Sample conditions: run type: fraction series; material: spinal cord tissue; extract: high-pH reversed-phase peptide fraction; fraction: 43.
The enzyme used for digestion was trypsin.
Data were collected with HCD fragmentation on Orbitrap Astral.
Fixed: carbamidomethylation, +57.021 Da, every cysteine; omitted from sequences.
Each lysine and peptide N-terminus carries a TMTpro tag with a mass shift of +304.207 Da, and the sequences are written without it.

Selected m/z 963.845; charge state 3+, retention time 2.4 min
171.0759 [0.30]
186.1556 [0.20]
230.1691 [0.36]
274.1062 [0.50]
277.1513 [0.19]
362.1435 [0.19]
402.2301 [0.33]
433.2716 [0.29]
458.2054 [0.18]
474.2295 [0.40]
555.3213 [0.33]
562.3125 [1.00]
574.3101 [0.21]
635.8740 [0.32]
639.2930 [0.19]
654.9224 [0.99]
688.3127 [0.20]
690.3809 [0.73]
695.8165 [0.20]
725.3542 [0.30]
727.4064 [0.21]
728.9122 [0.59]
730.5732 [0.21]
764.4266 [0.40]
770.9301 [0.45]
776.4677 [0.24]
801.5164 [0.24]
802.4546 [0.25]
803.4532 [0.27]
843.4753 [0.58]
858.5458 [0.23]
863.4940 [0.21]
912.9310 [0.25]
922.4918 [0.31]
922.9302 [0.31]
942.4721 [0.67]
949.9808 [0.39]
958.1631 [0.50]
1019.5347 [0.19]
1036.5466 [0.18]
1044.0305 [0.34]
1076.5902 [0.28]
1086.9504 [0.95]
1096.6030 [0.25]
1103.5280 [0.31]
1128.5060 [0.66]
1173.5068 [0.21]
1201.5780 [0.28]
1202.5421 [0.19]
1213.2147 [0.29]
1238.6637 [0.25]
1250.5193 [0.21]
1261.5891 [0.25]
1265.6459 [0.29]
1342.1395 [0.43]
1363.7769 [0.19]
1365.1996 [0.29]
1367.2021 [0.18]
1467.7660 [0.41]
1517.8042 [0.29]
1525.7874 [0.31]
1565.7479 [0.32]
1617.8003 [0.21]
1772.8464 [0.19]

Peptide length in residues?
The peptide is 19 residues long.

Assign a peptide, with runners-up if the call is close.
1. QEAGISEGQGTAGEEEEKK 99%

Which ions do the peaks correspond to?
635.87 (y5^2) | 728.91 (y7^2) | 764.43 (y8^2) | 843.48 (y10^2) | 1044.03 (y14^2) | 433.27 (b1) | 562.31 (b2) | 690.38 (b4) | 803.45 (b5) | 1019.53 (b7) | 958.16 (precursor-17^3)